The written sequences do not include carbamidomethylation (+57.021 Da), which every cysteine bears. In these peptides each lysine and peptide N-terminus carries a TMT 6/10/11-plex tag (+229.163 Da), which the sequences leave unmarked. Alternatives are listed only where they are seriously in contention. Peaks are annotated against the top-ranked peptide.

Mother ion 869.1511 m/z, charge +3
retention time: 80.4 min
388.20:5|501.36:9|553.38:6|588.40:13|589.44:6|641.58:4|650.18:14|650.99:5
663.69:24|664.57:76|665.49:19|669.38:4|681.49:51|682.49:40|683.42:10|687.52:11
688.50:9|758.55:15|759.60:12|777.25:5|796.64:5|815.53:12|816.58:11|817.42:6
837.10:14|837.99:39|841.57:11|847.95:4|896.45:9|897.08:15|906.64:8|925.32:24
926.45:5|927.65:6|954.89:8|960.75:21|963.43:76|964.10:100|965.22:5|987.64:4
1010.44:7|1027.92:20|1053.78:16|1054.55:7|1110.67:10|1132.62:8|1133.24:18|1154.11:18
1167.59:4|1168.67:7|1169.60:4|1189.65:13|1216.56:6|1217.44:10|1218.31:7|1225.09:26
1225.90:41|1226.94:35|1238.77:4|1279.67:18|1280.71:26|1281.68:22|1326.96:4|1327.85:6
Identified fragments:
y5: 553.38
y6 +Q: 681.49
y11: 1279.67
y13(2+) +GK: 847.95
b2 +AS: 388.20
b3 +L: 501.36
b4 +S: 588.40
b5 +V: 687.52
b6 +A: 758.55
b7 +G: 815.53
b10 +PGK: 1326.96
b15(2+): 963.43
b18(2+) +QPL: 1132.62
b5-H2O: 669.38
y14(2+) or b14-H2O(2+): 896.45
b4+i: 589.44
Top hit: ASLSVAGPGKPQEEDQPLPAR
Assignment confidence: almost certain
Modifications: only the fixed ones | Formula: C108[13C]8H191N29[15N]2O36 | Calculated monoisotopic mass: 2604.4277 Da | Precursor mass error: +1.4 ppm | Protein: Serine/threonine-protein kinase Nek4 (NEK4, P51957) | Position in protein: 638-658 | Observed mass: 2604.431 Da | Residues the ladder does not order: A1-S2, G9-K10, P11-D15, P17-L18, P19-R21

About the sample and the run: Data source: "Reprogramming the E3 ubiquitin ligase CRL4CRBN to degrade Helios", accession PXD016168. Organism(s): Homo sapiens. Proteolysis: trypsin. The peptide ions were fragmented by CID; the mass spectrometer was Orbitrap Fusion Lumos. Fragments were measured at unit resolution, so match them within 0.5 m/z.